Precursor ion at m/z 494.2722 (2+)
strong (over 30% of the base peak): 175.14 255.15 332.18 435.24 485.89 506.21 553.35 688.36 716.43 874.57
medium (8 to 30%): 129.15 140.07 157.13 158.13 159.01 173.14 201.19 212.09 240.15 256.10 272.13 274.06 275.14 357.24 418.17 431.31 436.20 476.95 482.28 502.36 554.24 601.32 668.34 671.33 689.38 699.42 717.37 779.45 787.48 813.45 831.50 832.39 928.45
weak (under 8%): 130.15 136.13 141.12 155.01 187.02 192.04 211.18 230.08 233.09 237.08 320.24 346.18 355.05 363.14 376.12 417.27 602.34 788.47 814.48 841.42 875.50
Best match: RYDAPIPR (almost certain, 99%)
Mods: none
Explained intensity: 47%
Backbone bonds with an ion: 6 of 7
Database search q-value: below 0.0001
Matched peaks:
553.35	y5
255.15	y2-17
435.24	b3
716.43	b6
175.14	y1
506.21	b4
831.50	y7
482.28	y4
157.13	y1-18
554.24	y5 isotope
272.13	y2
668.34	y6
418.17	b3-17
436.20	b3 isotope
699.42	b6-17
832.39	y7 isotope
717.37	b6 isotope
129.15	a1
813.45	b7
320.24	b2
417.27	b3-18
136.13	imm. Y

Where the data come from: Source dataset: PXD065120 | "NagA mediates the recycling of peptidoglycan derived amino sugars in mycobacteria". This sample is of Mycolicibacterium smegmatis origin. Experimental condition: material: whole cells; medium: Middlebrook 7H9; time: mid-exponential phase (OD600 0.8); genotype: nagA deletion mutant. The digesting enzyme was trypsin. The data come from Orbitrap Fusion. Expect fragment mass errors of up to 0.5 m/z.